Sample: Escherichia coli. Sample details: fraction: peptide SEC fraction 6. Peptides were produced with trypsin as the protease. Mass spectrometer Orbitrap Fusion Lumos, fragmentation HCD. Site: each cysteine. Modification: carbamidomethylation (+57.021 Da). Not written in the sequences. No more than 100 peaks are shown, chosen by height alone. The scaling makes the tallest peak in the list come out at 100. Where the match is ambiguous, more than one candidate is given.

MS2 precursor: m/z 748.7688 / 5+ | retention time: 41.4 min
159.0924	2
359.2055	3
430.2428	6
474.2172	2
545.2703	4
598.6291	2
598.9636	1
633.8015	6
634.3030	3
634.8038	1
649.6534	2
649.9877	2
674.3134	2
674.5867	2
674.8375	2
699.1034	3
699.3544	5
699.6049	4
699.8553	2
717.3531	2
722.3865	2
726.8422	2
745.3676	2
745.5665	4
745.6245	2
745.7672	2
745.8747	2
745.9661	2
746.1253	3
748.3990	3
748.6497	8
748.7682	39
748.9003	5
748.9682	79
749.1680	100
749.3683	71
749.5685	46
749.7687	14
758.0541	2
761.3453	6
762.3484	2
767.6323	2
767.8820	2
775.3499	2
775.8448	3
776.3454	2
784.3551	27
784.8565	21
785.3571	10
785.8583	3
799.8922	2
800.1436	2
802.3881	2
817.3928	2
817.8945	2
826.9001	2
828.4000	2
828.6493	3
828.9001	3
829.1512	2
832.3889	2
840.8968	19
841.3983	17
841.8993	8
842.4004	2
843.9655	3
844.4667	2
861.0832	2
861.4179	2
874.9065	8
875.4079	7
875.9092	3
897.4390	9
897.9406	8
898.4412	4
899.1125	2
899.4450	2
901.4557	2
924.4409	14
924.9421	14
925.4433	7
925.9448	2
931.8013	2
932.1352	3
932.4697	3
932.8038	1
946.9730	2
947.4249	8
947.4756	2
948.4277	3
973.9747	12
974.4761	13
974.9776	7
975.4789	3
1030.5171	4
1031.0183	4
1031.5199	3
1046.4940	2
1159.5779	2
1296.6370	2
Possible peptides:
* QRLEHLCEAEWDLLVVDEAHHLVWSEDAPSR	confident
Modifications: only the fixed ones; Formula: C164H247N47O52S; Precursor error: +6.1 ppm; Share of listed intensity explained: 82%; Backbone bonds with an ion: 18 of 30; From protein: RNA polymerase-associated protein RapA (rapA, P60241); Precursor neutral mass: 3738.808 Da
Assignments:
- W immonium, 159.0924
- y3, 359.2055
- y4, 430.2428
- y8^2, 474.2172
- y5, 545.2703
- b14^3, 598.6291
- b14^3+i, 598.9636
- b10^2, 633.8015
- b10^2+i, 634.3030
- b10^2+2i, 634.8038
- y17^3, 649.6534
- y17^3+i, 649.9877
- y6, 674.3134
- y12^2, 717.3531
- b11^2, 726.8422
- prec-NH3^5, 745.3676
- prec-NH3^5+i, 745.5665
- prec-NH3^5+2i, 745.7672
- prec-NH3^5+3i, 745.9661
- prec^5, 748.7682
- prec^5+i, 748.9682
- prec^5+2i, 749.1680
- prec^5+3i, 749.3683
- y7, 761.3453
- y7+i, 762.3484
- b12-H2O^2, 775.3499
- b12-NH3^2, 775.8448
- b12-NH3^2+i, 776.3454
- b12^2, 784.3551
- b12^2+i, 784.8565
- b12^2+2i, 785.3571
- b12^2+3i, 785.8583
- y14^2, 817.3928
- y14^2+i, 817.8945
- b13-NH3^2, 832.3889
- b13^2, 840.8968
- b13^2+i, 841.3983
- b13^2+2i, 841.8993
- b13^2+3i, 842.4004
- b21^3, 861.0832
- b21^3+i, 861.4179
- y15^2, 874.9065
- y15^2+i, 875.4079
- y15^2+2i, 875.9092
- b14^2, 897.4390
- b14^2+i, 897.9406
- b14^2+2i, 898.4412
- y16^2, 924.4409
- y16^2+i, 924.9421
- y16^2+2i, 925.4433
- y16^2+3i, 925.9448
- b23^3, 931.8013
- b23^3+i, 932.1352
- b23^3+2i, 932.4697
- b23^3+3i, 932.8038
- b15^2, 946.9730
- y8, 947.4249
- b15^2+i, 947.4756
- y8+i, 948.4277
- y17^2, 973.9747
- y17^2+i, 974.4761
- y17^2+2i, 974.9776
- y17^2+3i, 975.4789
- y18^2, 1030.5171
- y18^2+i, 1031.0183
- y18^2+2i, 1031.5199
- y9, 1046.4940
- y10, 1159.5779
- y11, 1296.6370